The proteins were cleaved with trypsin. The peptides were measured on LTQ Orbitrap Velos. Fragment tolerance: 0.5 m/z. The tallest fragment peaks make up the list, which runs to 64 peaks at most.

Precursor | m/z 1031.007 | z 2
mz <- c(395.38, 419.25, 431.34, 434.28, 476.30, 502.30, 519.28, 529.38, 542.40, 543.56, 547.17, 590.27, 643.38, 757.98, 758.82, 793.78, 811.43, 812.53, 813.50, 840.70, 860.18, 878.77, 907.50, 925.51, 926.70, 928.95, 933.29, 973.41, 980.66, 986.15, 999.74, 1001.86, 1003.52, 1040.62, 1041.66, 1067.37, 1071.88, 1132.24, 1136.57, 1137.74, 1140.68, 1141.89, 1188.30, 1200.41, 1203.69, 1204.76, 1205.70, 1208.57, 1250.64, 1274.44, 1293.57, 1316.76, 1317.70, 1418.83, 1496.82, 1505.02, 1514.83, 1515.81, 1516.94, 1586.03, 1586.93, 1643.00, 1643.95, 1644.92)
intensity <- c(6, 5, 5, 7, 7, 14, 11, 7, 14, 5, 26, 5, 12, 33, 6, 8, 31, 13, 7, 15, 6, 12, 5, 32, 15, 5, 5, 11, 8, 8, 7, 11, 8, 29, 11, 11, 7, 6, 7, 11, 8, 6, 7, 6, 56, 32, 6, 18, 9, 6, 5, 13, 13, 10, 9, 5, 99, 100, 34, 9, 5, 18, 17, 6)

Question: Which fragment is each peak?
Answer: y3 +YGR (395.38); y4 +F (542.40); y5 +T (643.38); y7 +PA (811.43); y8 +N (925.51); y9 +D (1040.62); y10 +Y (1203.69); y11 +L (1316.76); y13 +PT (1514.83); y13^2+ (757.98); y14 +A (1586.03); y14^2+ (793.78); y15 +G (1643.00); y16^2+ +L (878.77); b4 (419.25); b5 +G (476.30); b11 (1136.57); b12 +N (1250.64); b14 +PA (1418.83); y8-H2O (907.50); y13-H2O (1496.82); b6-H2O (529.38); b9-H2O (840.70); y4 isotope (543.56); y7 isotope (812.53); y8 isotope (926.70); y9 isotope (1041.66); y10 isotope (1204.76); y11 isotope (1317.70); y13 isotope (1515.81); y14 isotope (1586.93); y15 isotope (1643.95)

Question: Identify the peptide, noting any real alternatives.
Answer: YAALGAPTLYDNPATFYGR, 99%

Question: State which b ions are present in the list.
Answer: b4, b5, b11, b12 and b14.

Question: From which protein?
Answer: (thale cress) hypothetical protein (AT9943_LOCUS17721, A0A7G2F3V0), residues 239 to 257; number of other genes with the same peptide: 3.

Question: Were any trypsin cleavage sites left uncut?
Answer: Count: 0.

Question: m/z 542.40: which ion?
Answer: The signal at m/z 542.40 is annotated y4: the last 4 residues (FYGR), charge 1+.